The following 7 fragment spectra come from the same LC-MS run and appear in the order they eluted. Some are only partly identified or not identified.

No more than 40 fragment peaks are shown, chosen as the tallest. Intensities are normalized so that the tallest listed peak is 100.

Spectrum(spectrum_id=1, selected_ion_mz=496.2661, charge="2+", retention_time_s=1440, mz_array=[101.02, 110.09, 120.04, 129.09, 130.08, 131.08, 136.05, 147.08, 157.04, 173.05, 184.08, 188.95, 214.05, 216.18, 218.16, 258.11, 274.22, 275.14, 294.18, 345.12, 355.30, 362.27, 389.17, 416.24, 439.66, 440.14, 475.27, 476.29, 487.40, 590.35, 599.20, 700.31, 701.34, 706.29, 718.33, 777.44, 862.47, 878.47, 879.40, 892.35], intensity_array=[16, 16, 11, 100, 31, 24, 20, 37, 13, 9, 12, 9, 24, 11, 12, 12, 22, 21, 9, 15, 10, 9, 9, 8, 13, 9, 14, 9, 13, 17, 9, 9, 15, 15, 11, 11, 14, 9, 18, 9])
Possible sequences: {"IC(+57.02)QN(+0.98)LSKK": "95%"}
Peak annotations: 129.09 y1-H2O, 147.08 y1, 258.11 y2-NH3, 274.22 b2, 275.14 y2, 345.12 y3-NH3, 362.27 y3, 439.66 y7++, 475.27 y4, 487.40 prec-H2O++, 590.35 y5, 700.31 y6-H2O or b6-NH3, 701.34 y6-NH3, 718.33 y6, 878.47 y7

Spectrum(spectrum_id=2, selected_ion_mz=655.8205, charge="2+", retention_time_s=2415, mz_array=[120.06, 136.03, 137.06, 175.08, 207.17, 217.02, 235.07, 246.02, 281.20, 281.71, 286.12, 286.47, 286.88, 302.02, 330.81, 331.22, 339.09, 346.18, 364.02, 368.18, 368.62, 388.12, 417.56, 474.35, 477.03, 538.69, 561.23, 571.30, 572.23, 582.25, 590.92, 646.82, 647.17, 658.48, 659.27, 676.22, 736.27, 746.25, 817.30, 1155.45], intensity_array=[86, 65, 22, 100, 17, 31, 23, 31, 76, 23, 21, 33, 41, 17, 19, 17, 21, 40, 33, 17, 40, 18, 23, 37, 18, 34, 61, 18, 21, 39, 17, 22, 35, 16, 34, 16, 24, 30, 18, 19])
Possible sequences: {"FSEIASN(+0.98)TERR": "99%"}
Peak annotations: 175.08 y1, 207.17 a2, 217.02 b2-H2O, 235.07 b2, 331.22 y2, 339.09 y5++, 346.18 b3-H2O, 364.02 b3, 417.56 y7++, 474.35 y8++, 477.03 b4, 538.69 y9++, 561.23 y4, 582.25 y10++, 647.17 prec-H2O++, 676.22 y5, 746.25 y6-NH3, 817.30 y7-NH3

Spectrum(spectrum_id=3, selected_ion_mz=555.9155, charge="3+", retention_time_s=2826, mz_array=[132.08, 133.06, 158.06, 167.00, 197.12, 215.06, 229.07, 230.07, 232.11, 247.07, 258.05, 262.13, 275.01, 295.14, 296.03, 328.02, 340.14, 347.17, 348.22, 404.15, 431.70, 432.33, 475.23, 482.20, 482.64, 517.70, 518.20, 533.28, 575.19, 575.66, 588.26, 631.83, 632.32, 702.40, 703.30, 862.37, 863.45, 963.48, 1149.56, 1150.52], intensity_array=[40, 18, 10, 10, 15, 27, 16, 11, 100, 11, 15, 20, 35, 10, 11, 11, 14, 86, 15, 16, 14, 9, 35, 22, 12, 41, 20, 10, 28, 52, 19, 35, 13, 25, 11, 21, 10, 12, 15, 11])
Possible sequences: {"NC(+57.02)ELDATC(+57.02)NIKN(+0.98)GR": "99%"}
Peak annotations: 158.06 y1-NH3, 215.06 y2-NH3, 232.11 y2, 247.07 a2, 258.05 b2-NH3, 275.01 b2, 347.17 y3, 404.15 b3, 431.70 y7++, 475.23 y4, 482.20 y8++, 517.70 y9++, 575.66 y10++, 588.26 y5, 631.83 y11++, 702.40 y6, 862.37 y7, 863.45 y7 M+1, 963.48 y8, 1149.56 y10, 1150.52 y10 M+1

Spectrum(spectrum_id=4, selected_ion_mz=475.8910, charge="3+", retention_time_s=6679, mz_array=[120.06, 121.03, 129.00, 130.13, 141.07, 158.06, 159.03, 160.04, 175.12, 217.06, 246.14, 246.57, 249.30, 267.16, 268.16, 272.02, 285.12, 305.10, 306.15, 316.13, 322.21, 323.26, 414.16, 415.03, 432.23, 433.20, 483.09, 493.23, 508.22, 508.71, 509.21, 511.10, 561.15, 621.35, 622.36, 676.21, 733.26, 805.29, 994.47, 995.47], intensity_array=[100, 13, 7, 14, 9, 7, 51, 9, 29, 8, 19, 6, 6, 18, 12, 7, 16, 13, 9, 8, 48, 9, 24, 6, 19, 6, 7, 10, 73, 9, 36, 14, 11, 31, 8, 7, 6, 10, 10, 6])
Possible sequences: {"FFHEN(+0.98)ELWFR": "95%"}
Peak annotations: 120.06 imm(F), 158.06 y1-NH3, 159.03 imm(W), 175.12 y1, 217.06 b3++, 267.16 a2, 305.10 y2-NH3, 322.21 y2, 414.16 b3-H2O, 415.03 b3-H2O M+1, 432.23 b3, 508.22 y3, 561.15 b4, 621.35 y4, 622.36 y4 M+1, 676.21 b5, 805.29 b6, 994.47 y7, 995.47 y7 M+1

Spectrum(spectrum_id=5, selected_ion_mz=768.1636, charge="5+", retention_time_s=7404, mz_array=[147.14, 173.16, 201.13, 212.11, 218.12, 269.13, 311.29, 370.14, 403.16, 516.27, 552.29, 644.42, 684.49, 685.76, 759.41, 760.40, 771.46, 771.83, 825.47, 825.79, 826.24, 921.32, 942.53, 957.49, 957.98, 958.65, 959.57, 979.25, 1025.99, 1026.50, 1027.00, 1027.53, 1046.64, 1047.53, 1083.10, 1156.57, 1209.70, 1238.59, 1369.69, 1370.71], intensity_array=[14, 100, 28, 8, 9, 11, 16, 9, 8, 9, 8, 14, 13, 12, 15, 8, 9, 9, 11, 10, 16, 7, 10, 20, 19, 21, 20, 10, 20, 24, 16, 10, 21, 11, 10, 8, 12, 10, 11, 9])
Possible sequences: {"SLGPNTC(+57.02)SSNGSSLYFIHGPN(+0.98)LYC(+57.02)YSSIDKLNAAK": "60%", "SLGPNTC(+57.02)SSN(+0.98)GSSLYFIHGPNLYC(+57.02)YSSIDKLNAAK": "25%"}
Localization is not certain.
Peak annotations under the best match: 147.14 y1, 173.16 a2, 201.13 b2, 218.12 y2, 403.16 y4, 516.27 y5, 552.29 b6-H2O, 644.42 y6, 759.41 y7, 760.40 y7 M+1, 771.46 y20+++, 825.79 y21+++, 921.32 y24+++, 942.53 y9-NH3, 957.98 y17++, 959.57 y9, 1026.50 y18++, 1046.64 y10, 1047.53 y10 M+1, 1083.10 y19++, 1156.57 y20++, 1209.70 y11, 1238.59 y21++, 1369.69 y12, 1370.71 y12 M+1

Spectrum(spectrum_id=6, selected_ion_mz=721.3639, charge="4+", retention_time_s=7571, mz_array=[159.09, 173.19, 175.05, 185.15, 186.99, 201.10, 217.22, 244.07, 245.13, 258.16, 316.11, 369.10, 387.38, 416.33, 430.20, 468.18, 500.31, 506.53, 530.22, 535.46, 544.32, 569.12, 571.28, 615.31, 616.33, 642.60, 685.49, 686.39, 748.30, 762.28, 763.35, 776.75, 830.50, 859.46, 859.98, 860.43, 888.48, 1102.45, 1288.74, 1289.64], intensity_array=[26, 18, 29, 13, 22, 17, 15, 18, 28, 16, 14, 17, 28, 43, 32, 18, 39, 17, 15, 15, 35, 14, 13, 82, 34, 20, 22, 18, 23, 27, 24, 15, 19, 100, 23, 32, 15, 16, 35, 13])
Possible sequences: {"LYKVSN(+0.98)GAGSMSVSLVADENPFAQGALR": "90%"}
Peak annotations: 175.05 y1, 416.33 y4, 430.20 y8++, 544.32 y5, 615.31 y6, 616.33 y6 M+1, 748.30 b15++, 762.28 y7, 859.46 y8, 1102.45 y10, 1288.74 y12, 1289.64 y12 M+1

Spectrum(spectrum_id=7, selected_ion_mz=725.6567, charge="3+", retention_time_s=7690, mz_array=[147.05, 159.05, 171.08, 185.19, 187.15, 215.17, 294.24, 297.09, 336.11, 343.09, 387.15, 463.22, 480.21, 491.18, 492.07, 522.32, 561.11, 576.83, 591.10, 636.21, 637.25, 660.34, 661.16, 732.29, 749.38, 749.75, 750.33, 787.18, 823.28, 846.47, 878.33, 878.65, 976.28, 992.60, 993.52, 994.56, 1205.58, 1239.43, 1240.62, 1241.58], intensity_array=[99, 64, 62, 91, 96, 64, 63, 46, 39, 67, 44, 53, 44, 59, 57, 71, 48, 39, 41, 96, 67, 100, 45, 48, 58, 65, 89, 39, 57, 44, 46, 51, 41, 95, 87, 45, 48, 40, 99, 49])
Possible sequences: {"VDTDGN(+0.98)GYISC(+57.02)NELNDLFK": "90%"}
Peak annotations: 147.05 y1, 187.15 a2, 215.17 b2, 294.24 y2, 522.32 y4, 576.83 y9++, 636.21 y5, 660.34 b7, 661.16 b7 M+1, 749.38 y6, 787.18 y13++, 823.28 b8, 878.65 y7, 992.60 y8, 1239.43 y10

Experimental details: Species of origin: Mus musculus. Peptides were generated by digestion with trypsin. Expect fragment mass errors of up to 0.5 m/z.